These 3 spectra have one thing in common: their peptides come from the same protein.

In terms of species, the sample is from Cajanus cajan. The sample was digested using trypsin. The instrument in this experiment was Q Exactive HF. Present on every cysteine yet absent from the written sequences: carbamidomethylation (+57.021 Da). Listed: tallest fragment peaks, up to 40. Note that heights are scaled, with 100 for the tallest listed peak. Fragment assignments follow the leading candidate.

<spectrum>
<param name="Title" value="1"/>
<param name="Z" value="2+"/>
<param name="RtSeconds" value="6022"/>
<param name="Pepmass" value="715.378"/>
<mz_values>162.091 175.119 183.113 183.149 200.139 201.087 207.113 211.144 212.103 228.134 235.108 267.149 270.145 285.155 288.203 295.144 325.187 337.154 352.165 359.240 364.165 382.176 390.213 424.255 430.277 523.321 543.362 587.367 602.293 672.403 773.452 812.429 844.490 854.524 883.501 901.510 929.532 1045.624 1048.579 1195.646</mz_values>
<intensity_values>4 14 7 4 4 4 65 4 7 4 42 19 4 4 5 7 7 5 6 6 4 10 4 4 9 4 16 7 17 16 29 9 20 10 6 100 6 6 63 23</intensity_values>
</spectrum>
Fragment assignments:
y1+: 175.119
a2+: 207.113
b2+: 235.108
FF-CO internal: 267.149
y2+: 288.203
FF internal: 295.144
FFG internal: 352.165
y3+: 359.240
b3-H2O+: 364.165
b3+: 382.176
y4+: 430.277
y5+: 543.362
y6+: 672.403
y7+: 773.452
y8+: 844.490
y9-H2O+: 883.501
y9+: 901.510
y10+: 1048.579
y11+: 1195.646
Possible sequences:
#1 SFFFGATEIAAIR, 99%

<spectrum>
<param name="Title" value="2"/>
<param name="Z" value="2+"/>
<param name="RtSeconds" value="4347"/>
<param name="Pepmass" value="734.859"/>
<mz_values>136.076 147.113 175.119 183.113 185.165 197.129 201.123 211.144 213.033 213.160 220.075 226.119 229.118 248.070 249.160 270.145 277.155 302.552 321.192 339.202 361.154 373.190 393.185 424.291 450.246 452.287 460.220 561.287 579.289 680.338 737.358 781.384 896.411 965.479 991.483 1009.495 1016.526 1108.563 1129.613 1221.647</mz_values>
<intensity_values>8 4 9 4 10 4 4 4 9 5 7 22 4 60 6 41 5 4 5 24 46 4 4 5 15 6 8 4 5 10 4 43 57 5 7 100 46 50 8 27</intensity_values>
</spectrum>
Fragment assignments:
y1+: 175.119
LV-CO internal: 185.165
LD-CO internal: 201.123
LV internal: 213.160
a2+: 220.075
LD internal: 229.118
b2+: 248.070
b3+: 361.154
CLV internal: 373.190
y4+: 450.246
b4+: 460.220
y5+: 579.289
y6+: 680.338
y7+: 781.384
y8+: 896.411
y9-H2O+: 991.483
y9+: 1009.495
y10+: 1108.563
y11+: 1221.647
Possible sequences:
#1 SCLVLDTTEAGFR, 99%
Apparently also in the isolation window: LPQLPGTSIEGVEK/2 at m/z 734.41, with y1+ 147.113, b2+ 211.144, b3+ 339.202, b4+ 452.287, y5+ 561.287, y10+ 1016.526, y11+ 1129.613

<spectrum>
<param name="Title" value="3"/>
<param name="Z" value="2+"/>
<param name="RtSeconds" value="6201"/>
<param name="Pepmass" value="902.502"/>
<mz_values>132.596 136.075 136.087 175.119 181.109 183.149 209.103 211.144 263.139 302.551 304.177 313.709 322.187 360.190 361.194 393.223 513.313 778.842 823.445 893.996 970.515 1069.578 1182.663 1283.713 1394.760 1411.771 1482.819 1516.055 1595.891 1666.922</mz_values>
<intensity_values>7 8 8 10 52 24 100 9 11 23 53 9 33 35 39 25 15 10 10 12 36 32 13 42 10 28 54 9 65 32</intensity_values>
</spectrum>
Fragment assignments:
immonium Y: 136.075
y1+: 175.119
a2+: 181.109
PL-CO internal: 183.149
b2+: 209.103
PL internal: 211.144
b3-H2O+: 304.177
b3+: 322.187
b4+: 393.223
y5+: 513.313
y7+: 823.445
y8+: 970.515
y9+: 1069.578
y10+: 1182.663
y11+: 1283.713
y12+: 1411.771
y13+: 1482.819
y14+: 1595.891
y15+: 1666.922
Possible sequences:
#1 HALAQTLVFFYPLAGR, 99%

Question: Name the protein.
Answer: Taxadien-5-alpha-ol O-acetyltransferase (KK1_007108, A0A151U534).

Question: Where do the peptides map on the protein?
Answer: HALAQTLVFFYPLAGR (12-27), SFFFGATEIAAIR (178-190), SCLVLDTTEAGFR (308-320).

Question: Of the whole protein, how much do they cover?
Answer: 42 of 385 amino acid residues (11%).